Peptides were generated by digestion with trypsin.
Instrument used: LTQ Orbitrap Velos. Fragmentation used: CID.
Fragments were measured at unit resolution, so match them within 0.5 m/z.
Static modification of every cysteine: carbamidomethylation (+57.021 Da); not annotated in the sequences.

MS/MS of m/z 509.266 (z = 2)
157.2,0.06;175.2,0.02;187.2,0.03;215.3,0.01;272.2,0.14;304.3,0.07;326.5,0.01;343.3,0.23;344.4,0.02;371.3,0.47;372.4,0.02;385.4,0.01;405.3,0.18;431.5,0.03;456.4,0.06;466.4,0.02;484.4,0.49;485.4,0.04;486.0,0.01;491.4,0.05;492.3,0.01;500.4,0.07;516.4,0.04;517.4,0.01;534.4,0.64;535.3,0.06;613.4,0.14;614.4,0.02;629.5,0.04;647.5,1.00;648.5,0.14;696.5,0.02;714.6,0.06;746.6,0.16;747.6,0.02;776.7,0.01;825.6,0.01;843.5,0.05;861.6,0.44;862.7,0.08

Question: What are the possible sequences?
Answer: GVDVIETER (prob. 99%)

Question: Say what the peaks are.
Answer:
- 175.2: y(1)+
- 272.2: b(3)+
- 304.3: y(2)+
- 343.3: a(4)+
- 371.3: b(4)+
- 372.4: b(4)+ M+1
- 405.3: y(3)+
- 431.5: y(7)++
- 456.4: a(5)+
- 466.4: b(5)-H2O+
- 484.4: b(5)+
- 485.4: b(5)+ M+1
- 500.4: precursor-H2O++
- 516.4: y(4)-H2O+
- 534.4: y(4)+
- 535.3: y(4)+ M+1
- 613.4: b(6)+
- 614.4: b(6)+ M+1
- 629.5: y(5)-H2O+
- 647.5: y(5)+
- 648.5: y(5)+ M+1
- 696.5: b(7)-H2O+
- 714.6: b(7)+
- 746.6: y(6)+
- 747.6: y(6)+ M+1
- 861.6: y(7)+
- 862.7: y(7)+ M+1